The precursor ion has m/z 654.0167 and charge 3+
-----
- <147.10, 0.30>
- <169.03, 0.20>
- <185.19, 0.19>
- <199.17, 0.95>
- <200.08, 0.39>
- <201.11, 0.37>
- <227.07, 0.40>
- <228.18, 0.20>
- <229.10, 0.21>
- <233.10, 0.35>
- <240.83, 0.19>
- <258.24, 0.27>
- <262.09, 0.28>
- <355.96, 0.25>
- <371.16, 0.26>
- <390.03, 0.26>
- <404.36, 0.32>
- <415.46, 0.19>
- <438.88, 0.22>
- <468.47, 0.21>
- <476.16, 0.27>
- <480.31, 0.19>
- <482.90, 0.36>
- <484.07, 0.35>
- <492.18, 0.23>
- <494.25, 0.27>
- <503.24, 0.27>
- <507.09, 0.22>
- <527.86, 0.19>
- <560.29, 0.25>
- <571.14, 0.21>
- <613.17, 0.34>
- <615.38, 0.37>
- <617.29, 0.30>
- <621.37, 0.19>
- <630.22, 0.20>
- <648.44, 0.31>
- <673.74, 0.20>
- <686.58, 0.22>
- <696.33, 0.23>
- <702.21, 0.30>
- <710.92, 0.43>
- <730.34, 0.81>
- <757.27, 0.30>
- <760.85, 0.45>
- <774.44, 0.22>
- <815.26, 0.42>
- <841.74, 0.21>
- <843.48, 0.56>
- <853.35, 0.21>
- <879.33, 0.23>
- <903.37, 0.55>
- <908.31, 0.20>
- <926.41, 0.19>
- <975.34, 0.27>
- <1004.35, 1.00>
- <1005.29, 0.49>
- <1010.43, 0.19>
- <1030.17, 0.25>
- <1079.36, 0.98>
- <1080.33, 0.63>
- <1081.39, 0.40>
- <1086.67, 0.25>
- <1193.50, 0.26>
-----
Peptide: M(+15.99)LEIGGILLTEEQIQEK [very high]
Elemental formula: C85H146N20O30S
Theoretical neutral mass: 1959.0234 Da
Explained intensity: 27%
Cleavages seen: 11 of 16
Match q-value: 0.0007
From protein: Hypoxanthine phosphoribosyltransferase (hpt, D6GR61)
Protein positions: 1-17
Taxon: Filifactor alocis
Measured neutral mass: 1959.028 Da
Order taken from the database: M1-E3, E12-I14, Q15-E16
Annotation: 1004.35 y8; 730.34 b7; 843.48 b8; 903.37 y7; 1005.29 y8 iso1; 233.10 a2; 404.36 y3; 147.10 y1; 617.29 b6; 503.24 b4; 390.03 b3; 560.29 b5; 774.44 y6

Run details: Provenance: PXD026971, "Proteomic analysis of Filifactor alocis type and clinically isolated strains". Organism(s): Filifactor alocis. The sample: material: cells; medium: fastidious anaerobe agar; time: 3 days; extract: tryptic digest (PreOmics iST). Peptides were generated by digestion with trypsin. Fragment spectra were generated by HCD and measured on Orbitrap Fusion. Low-resolution MS/MS; allow 0.5 m/z on fragment masses.